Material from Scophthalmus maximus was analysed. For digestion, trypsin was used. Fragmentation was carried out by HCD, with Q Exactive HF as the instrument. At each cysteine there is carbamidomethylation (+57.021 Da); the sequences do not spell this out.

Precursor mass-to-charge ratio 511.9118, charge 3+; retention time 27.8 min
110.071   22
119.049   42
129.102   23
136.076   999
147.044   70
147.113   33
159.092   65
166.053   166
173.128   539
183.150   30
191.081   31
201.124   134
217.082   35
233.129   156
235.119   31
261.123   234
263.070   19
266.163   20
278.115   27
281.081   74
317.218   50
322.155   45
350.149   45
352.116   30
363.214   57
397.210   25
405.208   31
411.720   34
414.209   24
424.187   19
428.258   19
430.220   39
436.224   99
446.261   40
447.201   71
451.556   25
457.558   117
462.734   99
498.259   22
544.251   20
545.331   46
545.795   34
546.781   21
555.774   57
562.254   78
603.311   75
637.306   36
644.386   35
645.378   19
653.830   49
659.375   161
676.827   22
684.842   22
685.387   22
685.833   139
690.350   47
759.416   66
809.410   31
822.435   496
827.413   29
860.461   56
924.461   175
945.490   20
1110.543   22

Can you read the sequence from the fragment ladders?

With m/z 511.9118 and charge 3+, the precursor has a neutral mass of 1532.714 Da.

y ladder (C-terminus first), start = water + proton (19.018):
y1 166.053: +147.035 = M(+15.99)
y2 281.081: +115.028 = D
y3 352.116: +71.035 = A
y5 562.254: +210.138 = tentatively L/I + P, order unknown
y6 690.350: +128.096 = K
y7 827.413: +137.063 = H
y8 924.461: +97.048 = P
y9 1110.543: +186.082 = W
Remaining mass between the last y ion and MH+: 423.18 = an unresolved gap

b series, N-terminal residue first, counted from a proton (1.007):
b2 261.123: +260.116 = tentatively L/I + M(+15.99), or P + Y, order unknown
b3 424.187: +163.064 = Y

These steps get as far as [gap 260.116]YWPHK[gap 210.138]ADM(ox), leaving the gaps open.

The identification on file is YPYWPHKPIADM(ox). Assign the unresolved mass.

The gap of 260.116 is YP, calculated 260.116.
The gap of 210.138 is PI, calculated 210.137.
The whole peptide comes to 1532.712 Da, against 1532.714 measured.

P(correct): 99%
Peak annotations:
136.076 imm Y
261.123 b2+
924.461 y8+
166.053 y1+
233.129 a2+
685.833 y11++
457.558 y11+++
462.734 y8++
562.254 y5+
281.081 y2+
447.201 internal PYW
159.092 imm W
363.214 internal PHK
555.774 y9++
860.461 y8-CH4SO+
653.830 y11-CH4SO++
690.350 y6+
322.155 internal YW-CO
350.149 internal YW
637.306 y10++
217.082 y2-CH4SO+
644.386 internal PHKPIA
809.410 internal PYWPHK
235.119 internal PH
352.116 y3+
827.413 y7+
397.210 internal PIAD
414.209 y7++
498.259 y5-CH4SO+
1110.543 y9+
684.842 b11++
110.071 imm H
676.827 y11-H2O++
266.163 internal HK
424.187 b3+
263.070 y2-H2O+
Apparently also in the isolation window: SLYNVEGLK [z=2] - y1+ 147.113, b2+ 201.124, y3+ 317.218, y4+ 446.261, y5+ 545.331, y6+ 659.375, y7+ 822.435